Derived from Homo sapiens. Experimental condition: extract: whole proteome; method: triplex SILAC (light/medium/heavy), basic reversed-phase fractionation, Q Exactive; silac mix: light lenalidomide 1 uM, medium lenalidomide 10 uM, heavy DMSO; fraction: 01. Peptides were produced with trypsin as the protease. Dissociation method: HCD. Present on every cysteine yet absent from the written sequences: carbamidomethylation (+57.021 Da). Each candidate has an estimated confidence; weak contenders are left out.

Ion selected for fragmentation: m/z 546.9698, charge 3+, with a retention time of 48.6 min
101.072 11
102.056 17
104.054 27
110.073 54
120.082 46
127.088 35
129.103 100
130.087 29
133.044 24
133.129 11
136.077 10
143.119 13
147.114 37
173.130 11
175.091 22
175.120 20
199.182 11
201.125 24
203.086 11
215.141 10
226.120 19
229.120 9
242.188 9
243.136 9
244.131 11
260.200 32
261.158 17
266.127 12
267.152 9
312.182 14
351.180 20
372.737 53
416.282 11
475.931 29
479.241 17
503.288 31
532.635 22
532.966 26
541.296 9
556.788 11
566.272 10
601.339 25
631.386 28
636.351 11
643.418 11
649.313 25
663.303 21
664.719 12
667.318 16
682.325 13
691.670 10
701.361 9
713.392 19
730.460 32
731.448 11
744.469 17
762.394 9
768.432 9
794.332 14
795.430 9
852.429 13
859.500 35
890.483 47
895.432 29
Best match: (carb)-GIHQSTIDLKNELK, probability 0.99
Theoretical neutral mass: 1637.8737 Da | Precursor mass error: +8.5 ppm | Backbone bonds with an ion: 11 of 13 | Organism: Homo sapiens | Residues whose order the peaks leave open: G1-I2, N11-E12
Interpreted peaks: 101.072 (immonium Q) | 102.056 (immonium E) | 110.073 (immonium H) | 129.103 (y(1)-H2O) | 130.087 (y(1)-NH3) | 147.114 (y(1)) | 242.188 (y(2)-H2O) | 260.200 (y(2)) | 351.180 (b(3)) | 372.737 (y(6)(2+)) | 475.931 (y(12)(3+)) | 479.241 (b(4)) | 503.288 (y(4)) | 541.296 (p-NH3(3+)) | 566.272 (b(5)) | 631.386 (y(5)) | 636.351 (y(11)-NH3(2+)) | 649.313 (b(6)-H2O) | 667.318 (b(6)) | 713.392 (y(12)(2+)) | 744.469 (y(6)) | 762.394 (b(7)-H2O) | 859.500 (y(7)) | 895.432 (b(8))